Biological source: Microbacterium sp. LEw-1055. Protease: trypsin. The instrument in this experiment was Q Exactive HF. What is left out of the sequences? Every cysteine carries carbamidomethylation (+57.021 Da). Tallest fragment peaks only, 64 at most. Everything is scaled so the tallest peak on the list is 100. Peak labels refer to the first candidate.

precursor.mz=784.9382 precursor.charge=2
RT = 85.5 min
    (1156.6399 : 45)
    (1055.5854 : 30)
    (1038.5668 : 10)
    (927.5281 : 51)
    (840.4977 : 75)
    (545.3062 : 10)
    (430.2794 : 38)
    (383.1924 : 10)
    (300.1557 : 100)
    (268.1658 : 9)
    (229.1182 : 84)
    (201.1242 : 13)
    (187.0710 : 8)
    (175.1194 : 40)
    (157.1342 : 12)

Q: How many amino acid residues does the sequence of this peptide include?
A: The peptide has 15 residues.

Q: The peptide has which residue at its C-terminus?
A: The residue is arginine (R).

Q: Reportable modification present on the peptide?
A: No modification to report.

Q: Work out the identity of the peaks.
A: 175.1194 y1 +R; 430.2794 y4 +ALA; 545.3062 y5 +D; 840.4977 y8 +PVV; 927.5281 y9 +S; 1055.5854 y10 +Q; 1156.6399 y11 +T; 229.1182 b2 +LD; 300.1557 b3 +A; 1038.5668 y10-17; 201.1242 a2; 187.0710 int. DA

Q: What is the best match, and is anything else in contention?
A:
1. LDALTQSPVVDALAR (99%)